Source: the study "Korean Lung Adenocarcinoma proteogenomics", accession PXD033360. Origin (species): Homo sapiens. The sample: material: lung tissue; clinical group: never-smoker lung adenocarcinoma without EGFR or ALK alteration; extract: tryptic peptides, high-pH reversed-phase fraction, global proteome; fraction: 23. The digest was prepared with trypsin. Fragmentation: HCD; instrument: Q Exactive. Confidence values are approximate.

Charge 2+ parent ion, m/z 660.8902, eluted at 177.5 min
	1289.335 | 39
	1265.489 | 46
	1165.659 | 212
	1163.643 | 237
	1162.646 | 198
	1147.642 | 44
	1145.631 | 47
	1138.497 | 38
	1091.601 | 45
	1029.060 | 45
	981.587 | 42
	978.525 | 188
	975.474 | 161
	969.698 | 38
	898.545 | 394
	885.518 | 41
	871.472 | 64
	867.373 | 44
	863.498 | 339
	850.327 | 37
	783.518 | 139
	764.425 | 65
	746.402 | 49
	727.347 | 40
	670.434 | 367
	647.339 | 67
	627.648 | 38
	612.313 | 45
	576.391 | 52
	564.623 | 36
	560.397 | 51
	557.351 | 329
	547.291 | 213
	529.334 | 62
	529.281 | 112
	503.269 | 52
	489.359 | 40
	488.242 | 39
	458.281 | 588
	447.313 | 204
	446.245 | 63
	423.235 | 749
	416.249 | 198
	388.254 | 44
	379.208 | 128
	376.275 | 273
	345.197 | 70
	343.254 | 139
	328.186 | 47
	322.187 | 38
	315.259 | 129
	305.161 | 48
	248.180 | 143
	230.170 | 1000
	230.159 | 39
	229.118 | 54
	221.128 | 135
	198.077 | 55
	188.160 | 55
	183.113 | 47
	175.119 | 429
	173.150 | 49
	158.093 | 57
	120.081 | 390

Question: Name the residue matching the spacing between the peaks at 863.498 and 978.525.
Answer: Between the peaks lies a gap of 115.027, matching aspartate (D), for which the residue mass is 115.027.

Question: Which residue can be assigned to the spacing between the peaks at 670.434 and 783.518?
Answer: The residue mass of leucine or isoleucine (L/I) is 113.084, which matches the gap of 113.084.

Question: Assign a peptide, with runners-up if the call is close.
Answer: [+229.1629]-IDVLLDTFR
P(correct): 0.99

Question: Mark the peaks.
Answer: [(120.081, "F immonium"), (158.093, "y1-NH3"), (175.119, "y1"), (229.118, "internal-LD"), (230.170, "cleaved tag"), (305.161, "y2-NH3"), (315.259, "a1"), (322.187, "y2"), (328.186, "internal-DVL"), (343.254, "b1"), (423.235, "y3"), (458.281, "b2"), (557.351, "b3"), (670.434, "b4"), (764.425, "y6"), (783.518, "b5"), (863.498, "y7"), (898.545, "b6"), (978.525, "y8"), (981.587, "b7-H2O")]

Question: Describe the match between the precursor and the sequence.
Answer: Against the calculated m/z of 660.8899, the error is +0.5 ppm.

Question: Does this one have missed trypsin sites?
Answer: Missed sites: 0.

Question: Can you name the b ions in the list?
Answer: b1, b2, b3, b4, b5 and b6.

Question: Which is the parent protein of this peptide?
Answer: Activating signal cointegrator 1 complex subunit 1 (ASCC1, Q8N9N2), residues 148 to 156.